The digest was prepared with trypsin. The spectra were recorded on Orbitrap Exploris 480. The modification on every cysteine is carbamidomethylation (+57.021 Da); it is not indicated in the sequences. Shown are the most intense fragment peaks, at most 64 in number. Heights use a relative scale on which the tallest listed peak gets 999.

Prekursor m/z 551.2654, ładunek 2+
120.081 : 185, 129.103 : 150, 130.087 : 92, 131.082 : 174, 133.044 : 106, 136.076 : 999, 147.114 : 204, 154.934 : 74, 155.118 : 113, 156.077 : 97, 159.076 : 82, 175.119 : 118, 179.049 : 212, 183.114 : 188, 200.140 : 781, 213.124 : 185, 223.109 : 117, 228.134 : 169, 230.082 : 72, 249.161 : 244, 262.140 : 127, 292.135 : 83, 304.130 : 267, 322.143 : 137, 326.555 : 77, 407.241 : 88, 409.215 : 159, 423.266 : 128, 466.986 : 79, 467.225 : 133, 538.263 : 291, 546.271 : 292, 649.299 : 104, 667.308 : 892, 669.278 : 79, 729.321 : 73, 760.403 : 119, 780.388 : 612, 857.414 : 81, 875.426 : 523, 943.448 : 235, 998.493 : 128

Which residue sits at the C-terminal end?
Residue: arginine (R).

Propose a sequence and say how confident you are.
ASYLEEYAR [99%]

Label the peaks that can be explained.
Y immonium 136.076
y5 667.308
y6 780.388
y4 538.263
b3-H2O 304.130
y7 943.448
a2 131.082
y3 409.215
b3 322.143
y1 175.119
y5-H2O 649.299
b2 159.076

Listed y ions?
y1, y3, y4, y5, y6 and y7.

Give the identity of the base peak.
The peak at m/z 136.076 is Y immonium: the immonium ion of tyrosine.

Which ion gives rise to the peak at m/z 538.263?
The peak at m/z 538.263 belongs to y4, i.e. the last 4 residues (EYAR), charge 1+.